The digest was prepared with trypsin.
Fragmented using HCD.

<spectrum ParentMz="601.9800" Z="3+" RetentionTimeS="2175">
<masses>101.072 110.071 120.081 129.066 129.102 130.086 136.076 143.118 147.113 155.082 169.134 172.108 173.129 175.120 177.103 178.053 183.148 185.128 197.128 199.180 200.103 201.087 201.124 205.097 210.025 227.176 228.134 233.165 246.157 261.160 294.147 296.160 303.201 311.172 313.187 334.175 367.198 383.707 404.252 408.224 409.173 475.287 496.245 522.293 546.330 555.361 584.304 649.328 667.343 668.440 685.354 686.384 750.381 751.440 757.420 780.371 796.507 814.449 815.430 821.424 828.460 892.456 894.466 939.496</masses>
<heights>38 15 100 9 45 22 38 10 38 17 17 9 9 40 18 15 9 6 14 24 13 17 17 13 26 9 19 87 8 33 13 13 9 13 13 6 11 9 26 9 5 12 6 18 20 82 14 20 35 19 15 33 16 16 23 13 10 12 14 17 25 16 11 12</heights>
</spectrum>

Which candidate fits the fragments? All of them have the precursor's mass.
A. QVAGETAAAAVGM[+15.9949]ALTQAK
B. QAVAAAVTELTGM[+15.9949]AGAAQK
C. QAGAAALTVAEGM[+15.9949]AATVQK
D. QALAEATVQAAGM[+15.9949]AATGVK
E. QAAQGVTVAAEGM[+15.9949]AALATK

QALAEATVQAAGM[+15.9949]AATGVK (D). Per candidate, the matched b and y ions number 2 for A, 2 for B, 5 for C, 12 for D and 2 for E.

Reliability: 99%
Ions assigned: 101.072: a1+, 129.102: y1-H2O+, 130.086: y1-NH3+, 147.113: y1+, 172.108: a2+, 200.103: b2+, 296.160: b3-NH3+, 303.201: y3+, 313.187: b3+, 367.198: b4-NH3+, 404.252: y4+, 475.287: y5+, 496.245: b5-NH3+, 546.330: y6+, 584.304: b6+, 667.343: b7-H2O+, 685.354: b7+, 686.384: y8-CH4SO+, 750.381: y8+, 757.420: y9-CH4SO+, 821.424: y9+, 828.460: y10-CH4SO+, 892.456: y10+, 894.466: b9-H2O+